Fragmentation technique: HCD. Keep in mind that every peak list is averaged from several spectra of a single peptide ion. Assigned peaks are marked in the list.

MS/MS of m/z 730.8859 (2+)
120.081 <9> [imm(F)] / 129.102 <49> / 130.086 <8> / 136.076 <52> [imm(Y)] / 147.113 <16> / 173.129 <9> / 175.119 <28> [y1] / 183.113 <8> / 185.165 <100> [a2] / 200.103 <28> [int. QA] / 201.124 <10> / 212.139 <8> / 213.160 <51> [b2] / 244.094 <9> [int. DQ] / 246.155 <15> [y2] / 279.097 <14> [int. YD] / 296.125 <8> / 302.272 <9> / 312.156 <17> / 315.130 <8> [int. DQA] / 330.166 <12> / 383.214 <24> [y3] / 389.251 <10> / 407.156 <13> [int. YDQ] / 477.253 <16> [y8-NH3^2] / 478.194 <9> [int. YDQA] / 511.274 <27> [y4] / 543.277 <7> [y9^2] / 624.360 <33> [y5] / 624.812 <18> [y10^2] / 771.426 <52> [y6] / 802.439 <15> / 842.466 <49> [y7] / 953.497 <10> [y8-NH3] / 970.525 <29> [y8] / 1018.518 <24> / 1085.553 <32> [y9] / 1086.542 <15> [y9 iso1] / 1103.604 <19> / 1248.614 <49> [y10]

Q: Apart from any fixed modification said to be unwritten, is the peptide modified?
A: The answer is no.

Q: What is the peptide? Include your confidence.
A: LVYDQAFLQHAR, firm, 99%

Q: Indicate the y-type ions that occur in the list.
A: y1, y2, y3, y4, y5, y6, y7, y8, y9 and y10.

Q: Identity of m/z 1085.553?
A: Identity of m/z 1085.553: y9 - the last 9 residues (DQAFLQHAR), charge 1+.

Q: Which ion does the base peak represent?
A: m/z 185.165: a2, the first 2 residues (LV), charge 1+, minus CO.